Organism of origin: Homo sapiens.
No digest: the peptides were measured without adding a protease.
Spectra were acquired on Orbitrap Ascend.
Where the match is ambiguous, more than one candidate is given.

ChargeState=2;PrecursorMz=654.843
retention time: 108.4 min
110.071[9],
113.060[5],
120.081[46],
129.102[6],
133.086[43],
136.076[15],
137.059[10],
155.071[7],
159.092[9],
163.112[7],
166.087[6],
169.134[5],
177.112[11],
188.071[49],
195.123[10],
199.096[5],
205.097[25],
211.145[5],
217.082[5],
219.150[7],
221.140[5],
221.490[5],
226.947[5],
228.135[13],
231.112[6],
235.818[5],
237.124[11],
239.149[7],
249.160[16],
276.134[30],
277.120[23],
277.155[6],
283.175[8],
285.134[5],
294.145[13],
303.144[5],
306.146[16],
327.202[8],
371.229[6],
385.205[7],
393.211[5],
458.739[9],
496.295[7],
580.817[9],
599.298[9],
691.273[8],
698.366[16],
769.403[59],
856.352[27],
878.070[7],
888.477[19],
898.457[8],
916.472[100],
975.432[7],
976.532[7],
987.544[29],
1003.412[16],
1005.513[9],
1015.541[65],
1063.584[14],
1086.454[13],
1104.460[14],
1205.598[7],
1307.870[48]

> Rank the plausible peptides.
{"RPVMDVAFVQF": "99%"}

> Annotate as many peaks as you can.
120.081	imm. F
166.087	y1
276.134	y2-H2O
277.120	y2-NH3
294.145	y2
385.205	b7++
393.211	y3
458.739	b8++
599.298	b5
698.366	b6
769.403	b7
888.477	a8
898.457	b8-H2O
916.472	b8
987.544	a9
1015.541	b9

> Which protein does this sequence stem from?
BOS complex subunit NOMO2 (NOMO2, Q5JPE7), residues 491 to 501 (shared; other genes: 1).

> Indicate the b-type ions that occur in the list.
b5, b6, b7, b8 and b9.

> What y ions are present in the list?
y1, y2 and y3.